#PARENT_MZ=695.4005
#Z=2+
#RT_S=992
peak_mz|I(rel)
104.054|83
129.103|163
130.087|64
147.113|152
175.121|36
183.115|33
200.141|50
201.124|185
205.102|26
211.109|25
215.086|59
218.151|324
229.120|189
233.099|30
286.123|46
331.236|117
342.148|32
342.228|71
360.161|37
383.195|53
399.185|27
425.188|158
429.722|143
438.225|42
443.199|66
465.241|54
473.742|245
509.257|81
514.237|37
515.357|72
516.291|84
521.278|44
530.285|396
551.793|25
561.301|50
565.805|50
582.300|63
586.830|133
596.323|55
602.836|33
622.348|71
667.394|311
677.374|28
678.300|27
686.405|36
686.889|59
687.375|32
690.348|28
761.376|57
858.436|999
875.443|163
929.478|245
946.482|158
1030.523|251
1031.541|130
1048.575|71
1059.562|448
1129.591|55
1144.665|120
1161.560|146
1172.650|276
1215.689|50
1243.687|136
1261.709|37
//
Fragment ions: {"147.11": "y1+ +K", "218.15": "y2+ +A", "331.24": "y3+ +I", "515.36": "y5+ +AL", "1048.58": "y10+", "602.84": "y11++ +R", "342.23": "b3+ +GKR", "875.44": "b8+", "438.23": "b8++", "946.48": "b9+ +A", "473.74": "b9++", "1059.56": "b10+ +L", "530.29": "b10++", "1172.65": "b11+ +I", "586.83": "b11++", "1243.69": "b12+ +A", "622.35": "b12++", "129.10": "y1-H2O+", "130.09": "y1-NH3+", "200.14": "y2-H2O+", "201.12": "y2-NH3+", "1031.54": "y10-NH3+", "521.28": "b10-H2O++", "1215.69": "a12+", "686.89": "precursor-NH3++"}
Likeliest peptide: GKRPSFSDALIAK [firm]
PTMs: none | Monoisotopic mass: 1388.7776 Da | Error: +6.4 ppm | Bonds covered: 7 of 12 | Precursor neutral mass: 1388.786 Da
Further peaks fit a co-eluting peptide: EVMTAPAETVGER, 2+, precursor 695.34. Ions: y1+ 175.12, b2+ 229.12, b3+ 360.16, y5+ 561.30, y6+ 690.35, y8+ 858.44, y9+ 929.48, y10+ 1030.52, y11+ 1161.56

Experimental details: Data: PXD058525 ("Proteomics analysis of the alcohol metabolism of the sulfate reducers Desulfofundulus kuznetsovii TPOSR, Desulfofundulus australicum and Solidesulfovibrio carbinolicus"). Sample details: material: cells; genotype: wild type; treatment: electron donor: ethanol; dose: 20 mM; medium: sulfate basal medium with cobalt and vitamin B12; time: mid-exponential phase. Proteolytic enzyme: trypsin. Precursors were fragmented using HCD; instrument: Orbitrap Exploris 480.